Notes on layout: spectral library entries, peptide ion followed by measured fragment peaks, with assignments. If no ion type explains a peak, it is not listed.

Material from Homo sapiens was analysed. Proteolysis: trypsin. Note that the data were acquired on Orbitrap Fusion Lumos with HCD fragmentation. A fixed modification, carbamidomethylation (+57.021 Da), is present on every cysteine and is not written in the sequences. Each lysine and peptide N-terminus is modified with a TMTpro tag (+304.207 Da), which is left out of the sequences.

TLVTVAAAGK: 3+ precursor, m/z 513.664
508.342 100 "y2"
701.452 79 "b4-H2O"
719.462 79 "b4"
579.379 55 "y3"
618.415 36 "b3"
650.416 31 "y4"
519.347 29 "b2"
451.320 27 "y1"
721.454 14 "y5"
818.531 12 "b5"
889.568 8 "b6"
406.262 8 "b1"
800.521 7 "b5-H2O"
143.082 7 "int AA"
115.087 7 "int AA-CO"
173.128 5 "int VT-CO"
305.215 4 "cleaved tag"
201.123 4 "int VT"
183.113 4 "int VT-H2O"
290.193 3 "y3++"
171.113 3 "int VA"
272.161 3 "int TVA"
590.420 3 "a3"
143.118 2 "int VA-CO"
501.337 2 "b2-H2O"
242.150 2 "int VAA"
790.535 2 "a5"
960.605 2 "b7"
691.467 2 "a4"
820.522 2 "y6"
491.351 1 "a2"
Reliability: 0.99

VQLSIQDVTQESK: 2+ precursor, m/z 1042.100
404.283 100 "b1"
1088.625 74 "b7"
896.500 72 "y5"
532.341 70 "b2"
451.320 62 "y1"
538.352 61 "y2"
645.425 59 "b3"
732.457 52 "b4"
1033.588 48 "p-NH3++"
845.541 44 "b5"
995.568 42 "y6"
1238.654 41 "y8"
667.394 39 "y3"
1187.694 38 "b8"
1438.768 38 "y10"
1110.595 37 "y7"
305.214 36 "cleaved tag"
376.287 32 "a1"
1351.737 31 "y9"
795.454 31 "y4"
1033.095 28 "p-H2O++"
973.599 26 "b6"
1679.909 22 "y12"
1288.740 21 "b9"
617.431 19 "a3"
1551.850 17 "y11"
1662.888 17 "y12-NH3"
1545.835 16 "b11"
1416.801 14 "b10"
714.448 14 "b4-H2O"
1632.879 14 "b12"
1221.626 13 "y8-NH3"
827.531 13 "b5-H2O"
1661.904 11 "y12-H2O"
1270.732 10 "b9-H2O"
817.547 8 "a5"
Reliability: 0.99

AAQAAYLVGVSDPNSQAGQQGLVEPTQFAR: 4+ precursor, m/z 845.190
717.422 100 "b5"
136.076 65 "imm(Y)"
880.485 62 "b6"
719.383 62 "y6"
848.426 42 "y7"
947.494 38 "y8"
1117.599 33 "y10"
1431.740 23 "y13 M+1"
993.569 22 "b7"
646.385 20 "b4"
1430.737 18 "y13"
575.347 17 "b3"
1502.777 16 "y14 M+1"
1246.661 16 "y11 M+1"
1245.658 13 "y11"
1501.775 13 "y14"
175.119 8 "y1"
212.103 8 "int PN"
1092.637 7 "b8"
427.194 7 "int PNSQ"
1060.578 7 "y9"
299.135 6 "int PNS"
393.225 6 "y3"
1149.657 6 "b9"
447.289 5 "b2"
1228.636 5 "y11-NH3"
246.156 5 "y2"
830.415 5 "y7-H2O"
852.492 5 "a6"
955.976 5 "y18-NH3++"
270.181 5 "int LVG"
498.231 4 "int PNSQA"
521.283 4 "y4"
1373.714 4 "y12"
277.154 4 "int YL"
622.331 4 "y5"
376.252 4 "b1"
Reliability: 0.99

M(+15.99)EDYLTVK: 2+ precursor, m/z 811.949
779.953 100 "p-CH4SO++"
451.320 19 "y1"
651.437 13 "y3"
632.321 12 "b3-CH4SO"
908.469 10 "b5-CH4SO"
927.584 9 "y5"
550.389 8 "y2"
1009.516 8 "b6-CH4SO"
305.214 6 "cleaved tag"
972.466 6 "b5"
1108.584 6 "b7-CH4SO"
764.521 5 "y4"
1073.514 5 "b6"
795.385 4 "b4-CH4SO"
802.944 4 "p-H2O++"
696.319 4 "b3"
1171.648 4 "y7"
1172.582 3 "b7"
859.382 3 "b4"
1042.608 2 "y6"
1055.503 2 "b6-H2O"
Reliability: 0.99

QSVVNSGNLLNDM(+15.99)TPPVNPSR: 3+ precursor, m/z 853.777
766.420 100 "y7"
473.246 68 "y4"
718.442 65 "b4"
359.204 63 "y3"
619.374 60 "b3"
1090.579 46 "b8"
383.714 35 "y7++"
1179.573 35 "y11-CH4SO"
832.485 32 "b5"
669.367 26 "y6"
1243.570 24 "y11"
1203.663 24 "b9"
867.467 17 "y8"
433.274 16 "b1"
1316.746 16 "b10"
520.305 15 "b2"
1065.530 14 "y10-CH4SO"
408.224 14 "int PPVN"
175.119 13 "y1"
294.181 12 "int PPV"
950.504 12 "y9-CH4SO"
1293.660 11 "y12-CH4SO M+1"
976.536 9 "b7"
1357.658 9 "y12 M+1"
1129.530 9 "y10"
1292.655 9 "y12-CH4SO"
456.220 9 "y4-NH3"
919.516 9 "b6"
591.379 9 "a3"
749.395 9 "y7-NH3"
259.104 8 "int NSG"
1545.820 8 "b12"
1014.501 8 "y9"
601.365 8 "b3-H2O"
1356.656 8 "y12"
335.188 7 "y6++"
305.214 7 "cleaved tag"
373.147 6 "int NSGN"
1226.554 5 "y11-NH3"
214.118 5 "int VN"
377.113 5 "int NDM(+15.99)"
311.171 5 "int PVN"
Reliability: 0.99

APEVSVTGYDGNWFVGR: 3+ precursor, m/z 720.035
602.348 100 "b3"
1170.531 81 "y10"
770.437 80 "b5-H2O"
1271.579 77 "y11"
835.420 75 "y7"
376.252 66 "b1"
788.448 59 "b5"
950.447 53 "y8"
701.416 50 "b4"
1113.510 30 "y9"
232.140 29 "y2"
136.076 23 "imm(Y)"
478.277 21 "y4"
664.356 16 "y5"
887.517 13 "b6"
331.209 13 "y3"
159.113 11 "int VS-CO"
169.097 10 "int VS-H2O"
869.506 9 "b6-H2O"
175.119 9 "y1"
1457.680 8 "y13"
270.145 7 "int SVT-H2O"
673.421 7 "a4"
778.399 7 "y6"
1370.646 7 "y12"
988.564 6 "b7"
201.123 6 "int VT"
574.353 6 "a3"
159.092 5 "imm(W)"
1153.509 5 "y10-NH3"
227.102 5 "int PE"
1045.587 5 "b8"
288.155 5 "int SVT"
1253.572 5 "y11-H2O"
859.520 5 "a6"
348.257 5 "a1"
437.168 4 "int TGYD"
187.107 4 "int VS"
1152.519 4 "y10-H2O"
287.098 4 "int DGN"
1254.557 4 "y11-NH3"
933.425 3 "y8-NH3"
461.253 3 "y4-NH3"
Reliability: 0.99